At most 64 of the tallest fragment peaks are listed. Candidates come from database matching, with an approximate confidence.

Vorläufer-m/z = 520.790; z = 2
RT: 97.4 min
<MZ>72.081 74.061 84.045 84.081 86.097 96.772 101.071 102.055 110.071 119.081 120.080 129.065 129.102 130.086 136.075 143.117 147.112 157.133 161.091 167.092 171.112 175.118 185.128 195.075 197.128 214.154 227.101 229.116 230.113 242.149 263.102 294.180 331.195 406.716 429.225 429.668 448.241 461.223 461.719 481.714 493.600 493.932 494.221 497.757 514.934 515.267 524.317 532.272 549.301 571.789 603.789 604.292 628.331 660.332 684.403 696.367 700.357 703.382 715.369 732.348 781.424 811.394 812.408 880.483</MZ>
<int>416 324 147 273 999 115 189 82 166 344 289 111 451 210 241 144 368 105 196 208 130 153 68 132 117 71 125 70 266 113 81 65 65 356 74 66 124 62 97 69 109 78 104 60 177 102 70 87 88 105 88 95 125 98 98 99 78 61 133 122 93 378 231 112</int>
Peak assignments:
86.097 → imm L/I
72.081 → imm V
161.091 → y2
101.071 → a2
448.241 → y9-NH3++
242.149 → b3
880.483 → b9
129.065 → b2
684.403 → y7
781.424 → b8
214.154 → a3
524.317 → PK[+57.0215]AAV internal
331.195 → y4
294.180 → y6++
Peptide: GALDPK[+57.0215]AAVAA
How sure: more likely than not

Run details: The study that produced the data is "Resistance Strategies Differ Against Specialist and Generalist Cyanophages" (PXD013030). Conditions of this sample: organism: Synechococcus; treatment: cyanophage infection. The protease used was trypsin. Mass spectrometer: Q Exactive. Fragmentation method: HCD.